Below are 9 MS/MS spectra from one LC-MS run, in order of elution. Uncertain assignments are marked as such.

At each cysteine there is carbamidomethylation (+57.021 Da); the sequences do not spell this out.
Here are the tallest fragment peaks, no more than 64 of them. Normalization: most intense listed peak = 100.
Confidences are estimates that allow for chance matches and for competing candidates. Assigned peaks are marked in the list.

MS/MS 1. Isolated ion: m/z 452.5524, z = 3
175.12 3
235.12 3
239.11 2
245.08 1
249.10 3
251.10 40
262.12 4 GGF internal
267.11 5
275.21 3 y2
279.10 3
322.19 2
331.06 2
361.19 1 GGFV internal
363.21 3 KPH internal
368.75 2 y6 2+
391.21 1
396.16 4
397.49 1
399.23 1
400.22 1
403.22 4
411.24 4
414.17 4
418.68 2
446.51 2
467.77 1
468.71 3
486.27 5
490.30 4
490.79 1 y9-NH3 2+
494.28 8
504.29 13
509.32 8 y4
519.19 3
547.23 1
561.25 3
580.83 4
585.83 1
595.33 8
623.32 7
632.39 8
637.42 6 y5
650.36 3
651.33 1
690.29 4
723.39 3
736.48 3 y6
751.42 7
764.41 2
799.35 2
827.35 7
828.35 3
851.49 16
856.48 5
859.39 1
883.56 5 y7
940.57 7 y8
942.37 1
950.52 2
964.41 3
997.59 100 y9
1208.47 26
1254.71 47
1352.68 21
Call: DY(ph)GGFVKPHKK
Estimated probability: 70%
Could also be: none found

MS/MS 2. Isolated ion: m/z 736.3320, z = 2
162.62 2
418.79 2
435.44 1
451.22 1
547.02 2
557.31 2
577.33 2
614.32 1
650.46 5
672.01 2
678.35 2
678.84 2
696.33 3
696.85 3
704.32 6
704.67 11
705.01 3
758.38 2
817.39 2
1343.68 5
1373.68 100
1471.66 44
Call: unidentified

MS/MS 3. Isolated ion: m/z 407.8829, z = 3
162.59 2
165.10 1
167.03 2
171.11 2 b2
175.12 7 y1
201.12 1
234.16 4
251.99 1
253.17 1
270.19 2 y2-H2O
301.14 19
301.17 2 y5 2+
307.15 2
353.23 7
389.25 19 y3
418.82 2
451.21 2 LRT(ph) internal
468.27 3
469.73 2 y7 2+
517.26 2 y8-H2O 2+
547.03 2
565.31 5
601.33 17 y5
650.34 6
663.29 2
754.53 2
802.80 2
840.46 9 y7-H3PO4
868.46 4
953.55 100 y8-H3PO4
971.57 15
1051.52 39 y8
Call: GILRT(ph)PDTIR
Estimated probability: 65%
Could also be: none found

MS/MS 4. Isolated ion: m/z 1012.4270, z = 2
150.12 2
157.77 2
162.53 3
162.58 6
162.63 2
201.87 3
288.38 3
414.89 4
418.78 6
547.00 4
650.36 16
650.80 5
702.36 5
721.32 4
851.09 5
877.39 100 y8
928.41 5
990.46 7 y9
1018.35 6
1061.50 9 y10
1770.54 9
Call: NNSSDGCDLAIPETSDNSK
Estimated probability: 60%
Could also be: none found

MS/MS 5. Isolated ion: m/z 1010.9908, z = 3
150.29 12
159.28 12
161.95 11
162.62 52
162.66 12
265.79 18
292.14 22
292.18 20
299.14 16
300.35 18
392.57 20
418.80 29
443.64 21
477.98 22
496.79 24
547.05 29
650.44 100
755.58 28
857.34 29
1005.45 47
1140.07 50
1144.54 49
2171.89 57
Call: no peptide assigned

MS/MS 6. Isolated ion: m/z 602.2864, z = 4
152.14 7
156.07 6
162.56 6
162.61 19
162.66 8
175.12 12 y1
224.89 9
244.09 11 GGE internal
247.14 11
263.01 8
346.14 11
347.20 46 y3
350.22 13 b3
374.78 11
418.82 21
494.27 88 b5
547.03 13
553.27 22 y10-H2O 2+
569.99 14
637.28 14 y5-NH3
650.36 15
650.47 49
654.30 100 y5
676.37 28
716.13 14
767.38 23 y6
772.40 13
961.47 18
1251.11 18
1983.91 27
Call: LVHSGPDKGS(ph)PQLGGELCFATR
Estimated probability: 80%
Could also be: LVHS(ph)GPDKGSPQLGGELCFATR (10%)
The site of the modification is ambiguous.

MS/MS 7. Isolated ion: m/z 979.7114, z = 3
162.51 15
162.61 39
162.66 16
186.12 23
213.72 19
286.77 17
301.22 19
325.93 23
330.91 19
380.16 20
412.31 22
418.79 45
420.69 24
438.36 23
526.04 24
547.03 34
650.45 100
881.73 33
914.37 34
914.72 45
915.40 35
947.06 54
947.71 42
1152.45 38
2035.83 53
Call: no confident match

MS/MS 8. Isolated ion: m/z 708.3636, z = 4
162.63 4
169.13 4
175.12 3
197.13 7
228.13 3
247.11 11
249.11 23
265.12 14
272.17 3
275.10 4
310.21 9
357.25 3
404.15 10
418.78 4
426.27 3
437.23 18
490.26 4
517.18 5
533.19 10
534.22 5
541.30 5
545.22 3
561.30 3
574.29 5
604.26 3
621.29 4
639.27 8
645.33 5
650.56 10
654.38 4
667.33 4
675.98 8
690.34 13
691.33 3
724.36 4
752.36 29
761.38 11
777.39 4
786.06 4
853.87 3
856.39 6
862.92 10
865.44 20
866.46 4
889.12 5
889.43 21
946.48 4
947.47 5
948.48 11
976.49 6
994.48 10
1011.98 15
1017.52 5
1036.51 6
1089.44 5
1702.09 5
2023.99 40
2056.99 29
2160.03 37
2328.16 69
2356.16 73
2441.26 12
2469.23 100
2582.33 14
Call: no reliable match

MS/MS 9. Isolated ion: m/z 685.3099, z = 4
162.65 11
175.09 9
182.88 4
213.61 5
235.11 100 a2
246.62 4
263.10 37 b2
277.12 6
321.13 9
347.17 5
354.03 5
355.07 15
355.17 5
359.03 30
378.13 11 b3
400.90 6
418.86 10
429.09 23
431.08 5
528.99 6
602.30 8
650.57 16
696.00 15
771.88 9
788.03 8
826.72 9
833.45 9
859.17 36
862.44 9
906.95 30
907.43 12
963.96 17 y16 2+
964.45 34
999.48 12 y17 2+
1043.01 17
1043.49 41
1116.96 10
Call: DFDFESANAQFNKDDLDKEFQSK
Estimated probability: 90%
Could also be: none found

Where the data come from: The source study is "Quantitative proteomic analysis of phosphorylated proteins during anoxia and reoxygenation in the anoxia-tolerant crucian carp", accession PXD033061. Sampled organism(s): Carassius carassius. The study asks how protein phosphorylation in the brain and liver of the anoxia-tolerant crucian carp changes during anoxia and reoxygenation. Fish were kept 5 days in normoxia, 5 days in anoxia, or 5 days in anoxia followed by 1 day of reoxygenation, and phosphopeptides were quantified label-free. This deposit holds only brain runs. The sample: material: brain; extract: phosphopeptides (TiO2 enrichment). Digest: trypsin. MS used: Q Exactive.